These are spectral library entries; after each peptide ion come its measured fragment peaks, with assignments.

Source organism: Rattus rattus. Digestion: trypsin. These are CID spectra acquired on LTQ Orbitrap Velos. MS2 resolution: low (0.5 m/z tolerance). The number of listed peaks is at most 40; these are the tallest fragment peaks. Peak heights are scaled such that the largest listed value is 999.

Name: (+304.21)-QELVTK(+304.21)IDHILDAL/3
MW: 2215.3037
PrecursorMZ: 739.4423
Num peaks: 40
433.33 53 b1
479.26 36
549.23 60
558.49 384 b9 3+
562.29 84 b2
563.31 36 b2 iso1
587.16 78
590.35 37
594.36 38
596.23 228 b10 3+
633.87 135 b11 3+
645.62 44
654.35 120 b6 2+
655.08 59
666.08 72
671.70 42
672.38 999 b12 3+
675.42 90 b3
676.42 39 b3 iso1
681.34 68 y6
695.88 260 b13 3+
696.65 87
702.17 41
711.16 201 b7 2+
768.67 447 b8 2+
769.54 66
774.55 69 b4
796.47 41 y7
797.66 40
823.31 60
828.30 74
837.18 322 b9 2+
838.14 50
847.72 32
855.82 60
891.26 34
893.75 109 b10 2+
898.66 36
947.84 45
956.92 101
Confidence: secure